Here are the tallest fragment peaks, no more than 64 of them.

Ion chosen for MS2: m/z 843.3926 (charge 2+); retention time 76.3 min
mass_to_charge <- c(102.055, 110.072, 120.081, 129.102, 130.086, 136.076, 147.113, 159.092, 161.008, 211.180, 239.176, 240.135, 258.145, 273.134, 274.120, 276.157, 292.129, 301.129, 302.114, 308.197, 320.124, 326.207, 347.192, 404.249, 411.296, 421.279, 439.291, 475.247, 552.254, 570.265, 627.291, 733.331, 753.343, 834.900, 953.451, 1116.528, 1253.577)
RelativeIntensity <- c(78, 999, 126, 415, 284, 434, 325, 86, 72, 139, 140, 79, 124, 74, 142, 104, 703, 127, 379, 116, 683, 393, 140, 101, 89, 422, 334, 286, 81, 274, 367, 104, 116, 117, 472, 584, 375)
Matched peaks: 110.072 -> imm(H) | 292.129 -> a2 | 320.124 -> b2 | 1116.528 -> y9 | 953.451 -> y8 | 136.076 -> imm(Y) | 129.102 -> y1-H2O | 302.114 -> b2-H2O | 1253.577 -> y10 | 627.291 -> y10^2 | 147.113 -> y1 | 475.247 -> y4 | 130.086 -> y1-NH3 | 570.265 -> b4 | 347.192 -> y3 | 301.129 -> int. HY | 258.145 -> y2-H2O | 753.343 -> y6 | 276.157 -> y2 | 733.331 -> b5 | 552.254 -> b4-H2O | 102.055 -> imm(E) | 273.134 -> int. HY-CO
Rank 1: [Acetyl]-NYLHYSLYDQAEK (probable)
Elemental formula: C77H108N18O25 | Theoretical neutral mass: 1684.7733 Da | Explained intensity: 76% | Bonds covered: 9 of 12 | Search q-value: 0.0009 | Order taken from the database: N1-Y2, S6-L7, Y8-D9

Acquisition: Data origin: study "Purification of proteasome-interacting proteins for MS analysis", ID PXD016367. The origin of the sample is Homo sapiens. Experimental condition: strain: HCT116; material: cells; genotype: PSMD6-EGFP-3xFLAG knock-in (homozygous); treatment: formaldehyde cross-linking 0.2%; extract: anti-FLAG pull-down, FLAG peptide elution. Proteins were cut into peptides with trypsin. Recorded with HCD fragmentation (instrument: Q Exactive).